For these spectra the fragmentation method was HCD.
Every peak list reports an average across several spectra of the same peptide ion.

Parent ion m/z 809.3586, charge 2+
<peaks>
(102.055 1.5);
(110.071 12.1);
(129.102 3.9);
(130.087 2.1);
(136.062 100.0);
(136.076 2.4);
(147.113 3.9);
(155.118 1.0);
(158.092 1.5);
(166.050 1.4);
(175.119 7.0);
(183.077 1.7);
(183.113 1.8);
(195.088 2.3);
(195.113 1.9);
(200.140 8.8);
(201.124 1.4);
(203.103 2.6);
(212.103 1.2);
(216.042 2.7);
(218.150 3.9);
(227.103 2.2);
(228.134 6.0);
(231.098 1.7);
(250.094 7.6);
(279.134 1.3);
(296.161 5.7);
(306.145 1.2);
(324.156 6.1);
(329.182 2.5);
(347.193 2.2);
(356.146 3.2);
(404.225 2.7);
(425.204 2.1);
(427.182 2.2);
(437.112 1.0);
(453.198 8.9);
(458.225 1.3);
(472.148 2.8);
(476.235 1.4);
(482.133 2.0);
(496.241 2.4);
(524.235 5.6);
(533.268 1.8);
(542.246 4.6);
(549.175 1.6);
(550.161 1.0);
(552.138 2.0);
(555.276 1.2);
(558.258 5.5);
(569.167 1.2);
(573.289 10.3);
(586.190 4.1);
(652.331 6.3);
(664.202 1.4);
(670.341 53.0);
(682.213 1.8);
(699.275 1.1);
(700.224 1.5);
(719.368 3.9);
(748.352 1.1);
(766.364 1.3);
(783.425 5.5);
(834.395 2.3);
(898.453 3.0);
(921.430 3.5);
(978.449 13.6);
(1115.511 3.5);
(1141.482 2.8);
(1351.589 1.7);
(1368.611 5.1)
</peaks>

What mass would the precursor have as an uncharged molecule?
The value is 1616.703 Da, the product of (m/z − 1.00728) and 2.

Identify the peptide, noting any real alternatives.
TENGTHGSDSVESAAR
Assignment confidence: almost certain, 99%

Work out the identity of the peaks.
175.119 -> y(1), 404.225 -> y(4), 533.268 -> y(5), 719.368 -> y(7), 834.395 -> y(8), 921.430 -> y(9), 978.449 -> y(10), 1115.511 -> y(11), 558.258 -> y(11)^2, 231.098 -> b(2), 158.092 -> y(1)-NH3, 203.103 -> a(2), 102.055 -> Imm-E, 110.071 -> Imm-H

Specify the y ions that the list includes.
y1, y4, y5, y7, y8, y9, y10 and y11.